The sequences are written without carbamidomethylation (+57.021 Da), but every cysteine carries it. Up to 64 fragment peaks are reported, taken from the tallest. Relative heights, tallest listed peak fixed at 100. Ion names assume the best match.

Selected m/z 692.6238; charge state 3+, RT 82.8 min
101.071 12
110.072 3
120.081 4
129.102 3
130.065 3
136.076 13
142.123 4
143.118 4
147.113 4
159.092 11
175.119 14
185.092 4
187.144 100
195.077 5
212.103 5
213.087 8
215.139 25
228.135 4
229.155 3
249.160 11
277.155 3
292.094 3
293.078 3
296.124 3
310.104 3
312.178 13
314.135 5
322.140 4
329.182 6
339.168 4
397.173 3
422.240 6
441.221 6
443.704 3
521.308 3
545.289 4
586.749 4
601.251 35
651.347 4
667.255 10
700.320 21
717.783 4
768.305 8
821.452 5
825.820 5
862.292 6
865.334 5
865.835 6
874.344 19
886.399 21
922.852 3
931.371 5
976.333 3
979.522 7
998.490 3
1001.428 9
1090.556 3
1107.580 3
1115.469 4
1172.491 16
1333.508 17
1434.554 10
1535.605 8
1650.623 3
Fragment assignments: 110.072 [H immonium]; 159.092 [W immonium]; 175.119 [y(1)]; 185.092 [int(PD-28)]; 187.144 [a(2)]; 212.103 [int(NP)]; 213.087 [int(PD)]; 215.139 [b(2)]; 228.135 [int(IN)]; 296.124 [int(PDT-18)]; 312.178 [y(2)]; 314.135 [int(PDT)]; 329.182 [b(3)]; 441.221 [y(3)]; 443.704 [y(6)^2]; 601.251 [y(4)]; 667.255 [y(10)^2]; 700.320 [y(5)]; 717.783 [y(11)^2]; 768.305 [y(12)^2]; 825.820 [y(13)^2]; 865.334 [y(14)-18^2]; 865.835 [y(14)-17^2]; 874.344 [y(14)^2]; 886.399 [y(6)]; 922.852 [y(15)-17^2]; 931.371 [y(15)^2]; 1001.428 [y(7)]; 1333.508 [y(10)]; 1434.554 [y(11)]; 1535.605 [y(12)]; 1650.623 [y(13)]
Interpretation: TINPDTTCGN(+0.98)DWVCEHR
Match probability: 99%
Modified residues: deamidation on N10
Formula: C84H126N26O32S2
Monoisotopic mass: 2074.8473 Da
Bonds covered: 13 of 16

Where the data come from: The sample was sourced from Homo sapiens. Experimental condition: material: stimulated saliva; extract: LysC and trypsin digest; method: nano-LC C18 reversed phase, Q Exactive HF, top12 DDA HCD. The data were collected using HCD fragmentation.